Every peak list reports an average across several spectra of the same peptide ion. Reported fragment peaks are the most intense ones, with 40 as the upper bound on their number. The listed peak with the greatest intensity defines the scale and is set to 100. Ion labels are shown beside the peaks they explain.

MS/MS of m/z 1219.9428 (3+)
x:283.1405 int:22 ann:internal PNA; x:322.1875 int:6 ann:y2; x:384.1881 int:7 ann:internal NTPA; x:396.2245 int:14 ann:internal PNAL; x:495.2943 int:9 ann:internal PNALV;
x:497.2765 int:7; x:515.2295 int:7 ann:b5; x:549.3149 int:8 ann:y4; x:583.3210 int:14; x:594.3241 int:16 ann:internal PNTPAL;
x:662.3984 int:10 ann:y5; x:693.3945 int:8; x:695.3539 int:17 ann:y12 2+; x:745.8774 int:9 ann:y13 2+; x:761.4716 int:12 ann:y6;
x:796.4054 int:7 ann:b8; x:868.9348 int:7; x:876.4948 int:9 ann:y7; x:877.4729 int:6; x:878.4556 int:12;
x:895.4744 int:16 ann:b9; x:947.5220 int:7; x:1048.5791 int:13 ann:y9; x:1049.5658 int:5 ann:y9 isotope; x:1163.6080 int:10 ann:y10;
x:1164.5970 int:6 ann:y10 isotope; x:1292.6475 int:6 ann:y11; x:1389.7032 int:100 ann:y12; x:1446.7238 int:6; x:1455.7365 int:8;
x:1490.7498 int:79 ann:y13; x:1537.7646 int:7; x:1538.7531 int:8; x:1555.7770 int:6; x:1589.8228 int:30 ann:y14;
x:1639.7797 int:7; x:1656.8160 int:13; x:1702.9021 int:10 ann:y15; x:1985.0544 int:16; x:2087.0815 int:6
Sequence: AMPNTPALVN[Deamidated]AGM[Oxidation]TSVTPNALVTPEDTADVLNIFR
Estimated confidence: moderate, 70%
Next best: AMPNTPALVNAGM[Oxidation]TSVTPN[Deamidated]ALVTPEDTADVLNIFR (very low, 25%)
Same sequence; the site is what is uncertain.
Organism: Escherichia coli

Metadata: Material from Escherichia coli was analysed. Precursor fragmentation: HCD.